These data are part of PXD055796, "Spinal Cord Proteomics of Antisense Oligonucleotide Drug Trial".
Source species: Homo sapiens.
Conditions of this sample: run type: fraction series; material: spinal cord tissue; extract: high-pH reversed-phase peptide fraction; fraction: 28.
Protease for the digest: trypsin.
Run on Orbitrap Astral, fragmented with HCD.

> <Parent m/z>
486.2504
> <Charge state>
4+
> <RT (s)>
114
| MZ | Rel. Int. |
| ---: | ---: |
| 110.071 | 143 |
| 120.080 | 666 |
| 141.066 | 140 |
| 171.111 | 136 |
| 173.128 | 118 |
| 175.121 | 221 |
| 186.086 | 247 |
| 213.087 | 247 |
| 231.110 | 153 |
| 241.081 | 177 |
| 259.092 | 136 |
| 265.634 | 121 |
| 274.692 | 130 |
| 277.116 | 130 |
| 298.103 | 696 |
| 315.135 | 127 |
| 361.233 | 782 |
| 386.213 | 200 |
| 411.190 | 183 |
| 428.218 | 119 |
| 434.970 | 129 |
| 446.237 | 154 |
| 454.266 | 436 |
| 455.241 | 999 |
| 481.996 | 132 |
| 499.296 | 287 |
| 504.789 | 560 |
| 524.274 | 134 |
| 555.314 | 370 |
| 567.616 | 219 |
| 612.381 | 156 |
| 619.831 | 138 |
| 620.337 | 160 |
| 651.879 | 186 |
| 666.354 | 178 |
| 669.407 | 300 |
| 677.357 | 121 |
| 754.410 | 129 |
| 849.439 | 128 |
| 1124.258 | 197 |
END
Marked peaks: 361.233 [y3^2] | 454.266 [y5^2] | 504.789 [y6^2] | 555.314 [y7^2] | 619.831 [y8^2] | 171.111 [b2] | 428.218 [b4] | 411.190 [b4-17] | 481.996 [prec-17^4] | 120.080 [F immonium] | 620.337 [y8^2 13C]
Putative peptide: LGQEFEETTADNRK(+304.21)
Posterior probability: 99%
PTMs: a TMTpro tag on K14; Monoisotopic mass: 1940.9764 Da; Matched intensity: 37%; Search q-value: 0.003; Protein: Myelin P2 protein (PMP2, P02689); Taxon: Homo sapiens; Order not shown by the fragments: L1-G2, Q3-E4, F5-E6, A10-D11, N12-K14